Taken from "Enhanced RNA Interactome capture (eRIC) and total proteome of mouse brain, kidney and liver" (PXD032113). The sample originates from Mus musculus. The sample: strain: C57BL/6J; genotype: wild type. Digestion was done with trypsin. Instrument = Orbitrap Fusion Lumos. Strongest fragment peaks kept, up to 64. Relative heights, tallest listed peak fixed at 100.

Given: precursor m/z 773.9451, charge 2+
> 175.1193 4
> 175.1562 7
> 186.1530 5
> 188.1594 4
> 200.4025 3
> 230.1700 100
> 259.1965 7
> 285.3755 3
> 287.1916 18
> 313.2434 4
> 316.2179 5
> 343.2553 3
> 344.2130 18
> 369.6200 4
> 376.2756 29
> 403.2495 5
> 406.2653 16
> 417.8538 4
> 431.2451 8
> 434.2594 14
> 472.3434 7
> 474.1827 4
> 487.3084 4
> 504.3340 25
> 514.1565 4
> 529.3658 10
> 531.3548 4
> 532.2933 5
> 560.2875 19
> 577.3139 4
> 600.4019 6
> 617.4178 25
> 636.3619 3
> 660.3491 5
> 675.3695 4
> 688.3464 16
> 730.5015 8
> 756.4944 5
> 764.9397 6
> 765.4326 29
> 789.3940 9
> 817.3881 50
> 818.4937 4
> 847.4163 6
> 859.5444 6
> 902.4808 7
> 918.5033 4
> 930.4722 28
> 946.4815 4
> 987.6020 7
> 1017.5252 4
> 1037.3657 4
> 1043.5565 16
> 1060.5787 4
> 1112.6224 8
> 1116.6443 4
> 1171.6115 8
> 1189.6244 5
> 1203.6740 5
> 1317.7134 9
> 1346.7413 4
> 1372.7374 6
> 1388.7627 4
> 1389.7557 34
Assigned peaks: y1 = 376.2756, y2 = 504.3340, y3 = 617.4178, y4 = 730.5015, y5 = 859.5444, y6 = 987.6020, y7 = 1116.6443, y8 = 1203.6740, b1 = 344.2130, b2 = 431.2451, b3 = 560.2875, b4 = 688.3464, b5 = 817.3881, b6 = 930.4722, b7 = 1043.5565, b8 = 1171.6115, y2-NH3 = 487.3084, a1 = 316.2179, a2 = 403.2495, a3 = 532.2933, a4 = 660.3491, a5 = 789.3940, a6 = 902.4808, parent-H2O^2 = 764.9397, parent-NH3^2 = 765.4326, internal SEQE = 474.1827, cleaved tag = 230.1700
Putative IDs:
1. [+229.1629]-NSEQEILQK[+229.1629] (confidence 99%)
Mods: a TMT 6/10/11-plex tag on the N-terminus and a TMT 6/10/11-plex tag on K9
Calculated mass: 1545.8768 Da
Precursor error: -0.8 ppm
Intensity explained: 65%